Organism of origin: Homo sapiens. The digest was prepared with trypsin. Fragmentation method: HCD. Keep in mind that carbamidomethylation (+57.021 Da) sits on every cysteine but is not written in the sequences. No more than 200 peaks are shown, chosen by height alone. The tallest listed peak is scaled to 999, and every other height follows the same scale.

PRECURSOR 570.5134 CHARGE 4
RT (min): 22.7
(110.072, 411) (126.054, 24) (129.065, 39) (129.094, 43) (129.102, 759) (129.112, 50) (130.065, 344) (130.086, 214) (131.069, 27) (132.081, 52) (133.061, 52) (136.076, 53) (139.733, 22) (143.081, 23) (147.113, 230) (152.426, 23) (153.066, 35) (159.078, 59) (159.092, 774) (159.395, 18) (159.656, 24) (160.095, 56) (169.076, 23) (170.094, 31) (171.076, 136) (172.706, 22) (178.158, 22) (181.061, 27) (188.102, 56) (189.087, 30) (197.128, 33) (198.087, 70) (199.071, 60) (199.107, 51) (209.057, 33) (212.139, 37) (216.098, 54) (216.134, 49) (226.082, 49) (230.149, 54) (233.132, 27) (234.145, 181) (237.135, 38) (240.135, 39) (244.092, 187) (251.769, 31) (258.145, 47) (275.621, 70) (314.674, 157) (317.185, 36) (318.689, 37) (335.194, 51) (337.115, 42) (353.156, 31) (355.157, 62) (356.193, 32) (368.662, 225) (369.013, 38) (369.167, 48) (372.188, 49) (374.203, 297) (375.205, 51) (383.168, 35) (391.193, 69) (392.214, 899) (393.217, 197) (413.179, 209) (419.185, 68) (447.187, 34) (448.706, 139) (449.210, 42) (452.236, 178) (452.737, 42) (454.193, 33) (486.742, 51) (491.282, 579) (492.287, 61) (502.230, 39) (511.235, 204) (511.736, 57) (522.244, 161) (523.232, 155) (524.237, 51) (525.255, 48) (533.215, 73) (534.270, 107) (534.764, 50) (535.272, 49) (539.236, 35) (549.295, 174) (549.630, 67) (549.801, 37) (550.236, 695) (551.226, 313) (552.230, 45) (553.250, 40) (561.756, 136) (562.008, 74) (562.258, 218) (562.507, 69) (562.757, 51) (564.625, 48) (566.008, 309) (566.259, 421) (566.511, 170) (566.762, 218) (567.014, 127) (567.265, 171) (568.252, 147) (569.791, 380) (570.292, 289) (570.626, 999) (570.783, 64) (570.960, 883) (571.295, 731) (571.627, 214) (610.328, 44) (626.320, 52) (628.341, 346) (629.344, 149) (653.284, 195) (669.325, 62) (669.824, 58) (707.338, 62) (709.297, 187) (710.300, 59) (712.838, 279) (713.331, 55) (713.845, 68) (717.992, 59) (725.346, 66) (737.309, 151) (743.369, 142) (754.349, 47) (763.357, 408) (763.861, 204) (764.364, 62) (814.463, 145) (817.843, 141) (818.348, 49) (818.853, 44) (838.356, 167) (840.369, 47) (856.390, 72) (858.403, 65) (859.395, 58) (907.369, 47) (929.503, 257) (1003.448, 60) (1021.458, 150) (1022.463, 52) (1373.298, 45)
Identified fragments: 147.113 (y(1)) | 234.145 (y(2)) | 335.194 (y(3)) | 392.214 (y(4)) | 491.282 (y(5)) | 628.341 (y(6)) | 314.674 (y(6)^2) | 743.369 (y(7)) | 372.188 (y(7)^2) | 858.403 (y(8)) | 1021.458 (y(9)) | 511.235 (y(9)^2) | 669.325 (y(12)^2) | 712.838 (y(13)^2) | 763.357 (y(14)^2) | 856.390 (y(15)^2) | 216.098 (b(2)) | 568.252 (b(5)) | 129.102 (y(1)-18) | 130.086 (y(1)-17) | 216.134 (y(2)-18) | 317.185 (y(3)-18) | 159.092 (y(3)-18^2) | 374.203 (y(4)-18) | 610.328 (y(6)-18) | 1003.448 (y(9)-18) | 502.230 (y(9)-18^2) | 754.349 (y(14)-18^2) | 198.087 (b(2)-18) | 199.071 (b(2)-17) | 413.179 (b(4)-18) | 550.236 (b(5)-18) | 551.226 (b(5)-17) | 275.621 (b(5)-18^2) | 737.309 (b(6)-17) | 368.662 (b(6)-18^2) | 838.356 (b(7)-17) | 419.185 (b(7)-18^2) | 817.843 (b(14)-17^2) | 188.102 (a(2)) | 566.008 (p-18^4) | 566.259 (p-17^4) | 171.076 (int ST-18) | 189.087 (int ST) | 212.139 (int TK-18) | 230.149 (int TK) | 237.135 (int HV) | 240.135 (int VGT-18) | 258.145 (int VGT) | 353.156 (int TNH) | 539.236 (int TNHW) | 110.072 (imm. H) | 136.076 (imm. Y) | 369.167 (b(6)-18^2 M+1) | 375.205 (y(4)-18 M+1) | 393.217 (y(4) M+1) | 492.287 (y(5) M+1) | 511.736 (y(9)^2 M+1) | 552.230 (b(5)-17 M+1) | 566.511 (p-17^4 M+1) | 566.762 (p-17^4 M+2) | 567.014 (p-17^4 M+3) | 629.344 (y(6) M+1) | 669.824 (y(12)^2 M+1) | 763.861 (y(14)^2 M+1) | 764.364 (y(14)^2 M+2) | 818.348 (b(14)-17^2 M+1) | 818.853 (b(14)-17^2 M+2) | 1022.463 (y(9) M+1)
Call: QSTNHWTSSTKYDN[+0.9840]HVGTSK
P(correct): 99%
Other contenders: none
Formula: C96H143N29O36; Theoretical neutral mass: 2278.0251 Da; Precursor mass error: -0.2 ppm; Explained intensity: 57%; Cleavages seen: 14 of 19; Protein's organism: Homo sapiens; Precursor neutral mass: 2278.024 Da; Stretches of unproven order: Q1-S2, T3-H5, S9-K11